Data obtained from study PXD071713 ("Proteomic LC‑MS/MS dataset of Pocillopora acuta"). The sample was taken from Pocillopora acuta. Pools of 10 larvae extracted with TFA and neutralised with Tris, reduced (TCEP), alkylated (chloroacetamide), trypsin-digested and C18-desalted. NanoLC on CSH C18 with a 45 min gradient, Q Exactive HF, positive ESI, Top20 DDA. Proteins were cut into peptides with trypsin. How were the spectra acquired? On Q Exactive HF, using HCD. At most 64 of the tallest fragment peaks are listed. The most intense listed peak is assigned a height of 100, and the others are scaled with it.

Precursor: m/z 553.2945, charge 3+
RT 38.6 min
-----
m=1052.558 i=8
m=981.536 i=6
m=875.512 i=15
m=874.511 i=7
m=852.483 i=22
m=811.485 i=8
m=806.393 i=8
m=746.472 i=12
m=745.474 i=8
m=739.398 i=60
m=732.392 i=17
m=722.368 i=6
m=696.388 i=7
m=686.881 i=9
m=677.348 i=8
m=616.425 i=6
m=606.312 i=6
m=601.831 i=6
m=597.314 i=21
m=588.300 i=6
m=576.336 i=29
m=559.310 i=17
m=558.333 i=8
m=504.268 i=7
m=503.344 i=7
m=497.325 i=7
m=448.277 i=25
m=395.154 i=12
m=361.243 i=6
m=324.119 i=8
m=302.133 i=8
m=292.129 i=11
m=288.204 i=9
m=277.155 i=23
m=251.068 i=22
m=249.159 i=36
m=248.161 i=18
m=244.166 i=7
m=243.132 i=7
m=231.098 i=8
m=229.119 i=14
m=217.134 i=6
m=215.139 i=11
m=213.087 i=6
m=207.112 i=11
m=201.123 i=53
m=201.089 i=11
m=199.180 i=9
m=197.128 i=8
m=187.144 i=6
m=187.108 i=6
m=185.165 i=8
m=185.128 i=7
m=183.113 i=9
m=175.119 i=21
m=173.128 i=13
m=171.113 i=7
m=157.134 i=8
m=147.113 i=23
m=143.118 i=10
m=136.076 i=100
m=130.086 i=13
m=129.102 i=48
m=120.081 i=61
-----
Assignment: LYVTEAELYQSLTK
Conf.: confident, 99%
Lower-ranked matches: -
PTMs: none; Theoretical neutral mass: 1656.8611 Da; Explained intensity: 62%; Bond coverage: 10 of 13; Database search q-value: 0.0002; Neutral mass: 1656.862 Da; Order not fixed by the main ion series: L1-Y2, V3-E5
Peak annotations:
mz,ion
147.113,y1
248.161,y2
361.243,y3
448.277,y4
576.336,y5
739.398,y6
852.483,y7
1052.558,y9
277.155,b2
606.312,b5
677.348,b6
806.393,b7
129.102,y1-H2O
130.086,y1-NH3
559.310,y5-NH3
722.368,y6-NH3
588.300,b5-H2O
249.159,a2
173.128,int. VT-CO
183.113,int. VT-H2O
187.144,int. LT-CO
197.128,int. LT-H2O
201.089,int. EA
201.123,int. VT
213.087,int. TE-H2O
215.139,int. LT
231.098,int. TE
243.132,int. EL
292.129,int. YQ
302.133,int. TEA
136.076,imm(Y)